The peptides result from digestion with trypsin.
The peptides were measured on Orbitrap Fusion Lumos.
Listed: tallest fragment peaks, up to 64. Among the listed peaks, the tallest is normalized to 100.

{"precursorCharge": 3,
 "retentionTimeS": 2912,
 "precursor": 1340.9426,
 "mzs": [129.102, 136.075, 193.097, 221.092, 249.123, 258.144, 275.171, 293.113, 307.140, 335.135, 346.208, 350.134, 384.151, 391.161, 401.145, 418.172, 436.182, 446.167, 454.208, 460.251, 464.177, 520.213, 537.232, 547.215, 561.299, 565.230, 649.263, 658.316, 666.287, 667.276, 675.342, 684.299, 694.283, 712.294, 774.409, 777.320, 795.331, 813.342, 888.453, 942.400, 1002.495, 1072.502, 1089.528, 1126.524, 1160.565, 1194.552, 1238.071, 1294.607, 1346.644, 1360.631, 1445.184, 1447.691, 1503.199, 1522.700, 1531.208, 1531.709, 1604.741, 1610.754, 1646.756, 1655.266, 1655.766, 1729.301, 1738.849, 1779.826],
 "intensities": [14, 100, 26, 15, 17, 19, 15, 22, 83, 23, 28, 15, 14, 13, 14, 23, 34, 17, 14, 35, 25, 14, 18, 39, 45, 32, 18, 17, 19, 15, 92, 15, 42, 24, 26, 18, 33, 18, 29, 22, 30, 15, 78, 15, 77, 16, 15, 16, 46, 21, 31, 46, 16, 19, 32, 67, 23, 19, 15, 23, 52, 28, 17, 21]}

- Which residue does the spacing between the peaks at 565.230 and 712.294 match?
  They sit 147.064 apart, and that matches phenylalanine (F) (residue mass 147.068).

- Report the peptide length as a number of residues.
  The peptide has 36 residues.

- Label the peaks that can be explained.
  275.171 y2 +QK
346.208 y3 +A
460.251 y4 +N
561.299 y5 +T
675.342 y6 +N
774.409 y7 +V
888.453 y8 +N
1002.495 y9 +N
1089.528 y10 +S
1160.565 y11 +A
1346.644 y12 +W
1447.691 y13 +T
1610.754 y14 +Y
1738.849 y15 +K
1194.552 y20^2+
1238.071 y21^2+ +S
1294.607 y22^2+ +L
1445.184 y25^2+ +GLM
1531.208 y27^2+ +GD
1604.741 y28^2+ +F
1655.266 y29^2+ +T
335.135 b4
464.177 b5 +E
565.230 b6 +T
712.294 b7 +F
813.342 b8 +T
129.102 y1-18
258.144 y2-17
658.316 y6-17
1072.502 y10-17
1522.700 y27-17^2+
1646.756 y29-17^2+
446.167 b5-18
547.215 b6-18
694.283 b7-18
795.331 b8-18
942.400 b9-18
307.140 a4
436.182 a5
537.232 a6
684.299 a7
193.097 internal GY-28
221.092 internal GY
249.123 internal TF
293.113 internal YE
350.134 internal GYE
136.075 Y immonium
1531.709 y27^2+ iso1
1655.766 y29^2+ iso1

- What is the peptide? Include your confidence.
  GGGYETFTFGDGLMLSHYAYDKYTWASNNVNTNAQK (99%)

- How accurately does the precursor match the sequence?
  The mass error is 0.0 ppm, as the calculated m/z is 1340.9426.

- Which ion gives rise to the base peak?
  You are looking at Y immonium at m/z 136.075, which corresponds to the immonium ion of tyrosine.